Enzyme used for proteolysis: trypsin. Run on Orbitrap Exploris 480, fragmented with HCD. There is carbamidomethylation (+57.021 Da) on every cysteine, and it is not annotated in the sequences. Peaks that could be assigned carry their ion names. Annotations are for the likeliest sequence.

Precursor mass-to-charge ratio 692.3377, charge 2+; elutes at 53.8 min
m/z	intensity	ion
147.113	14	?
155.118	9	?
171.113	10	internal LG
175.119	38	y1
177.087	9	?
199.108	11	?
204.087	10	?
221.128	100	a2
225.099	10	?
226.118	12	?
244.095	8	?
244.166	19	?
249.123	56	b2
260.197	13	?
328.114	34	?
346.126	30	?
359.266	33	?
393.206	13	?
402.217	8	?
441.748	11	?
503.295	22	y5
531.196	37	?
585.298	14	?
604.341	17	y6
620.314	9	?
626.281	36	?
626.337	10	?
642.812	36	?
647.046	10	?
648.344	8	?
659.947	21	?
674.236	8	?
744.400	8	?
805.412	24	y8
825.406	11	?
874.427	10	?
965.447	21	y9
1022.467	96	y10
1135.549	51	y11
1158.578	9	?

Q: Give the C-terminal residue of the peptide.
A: That is arginine (R).

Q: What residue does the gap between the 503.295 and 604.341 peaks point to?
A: The spacing of 101.046 matches threonine (T), whose residue mass is 101.048.

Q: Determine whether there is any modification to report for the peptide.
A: No.

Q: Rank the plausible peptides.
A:
* TFLGCNSTGTGLR [99%]

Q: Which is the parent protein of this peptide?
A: Synaptotagmin (Q25393, Doryteuthis pealeii), residues 386 to 398 (other genes whose proteins hold it: 2).